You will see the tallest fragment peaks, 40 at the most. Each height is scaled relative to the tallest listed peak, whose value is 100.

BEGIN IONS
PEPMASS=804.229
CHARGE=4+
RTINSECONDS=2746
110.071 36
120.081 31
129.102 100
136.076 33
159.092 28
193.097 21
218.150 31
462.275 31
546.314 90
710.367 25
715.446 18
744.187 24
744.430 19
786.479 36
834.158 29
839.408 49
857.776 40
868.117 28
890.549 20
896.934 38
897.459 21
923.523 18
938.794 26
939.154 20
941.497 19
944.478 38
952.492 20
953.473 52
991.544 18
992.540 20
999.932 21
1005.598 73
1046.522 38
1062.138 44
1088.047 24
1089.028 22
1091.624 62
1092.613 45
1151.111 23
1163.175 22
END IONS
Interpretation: LKGHLDLIPVVRQLLEQGIPAHAVIVGEAK
Certainty: tentative
Neutral mass: 3212.887 Da
What each peak is: 129.102 is y1-H2O; 546.314 is y11²⁺; 1005.598 is b18²⁺; 1091.624 is y11; 1062.138 is b19²⁺; 110.071 is immonium H; 786.479 is y8; 218.150 is y2; 462.275 is y9²⁺; 890.549 is b8; 715.446 is y7; 923.523 is y9

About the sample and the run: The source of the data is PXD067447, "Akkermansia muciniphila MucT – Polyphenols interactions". Species: Akkermansia muciniphila ATCC BAA-835. Proteins were digested with trypsin. Spectra were acquired by HCD fragmentation; the instrument was Orbitrap Exploris 480.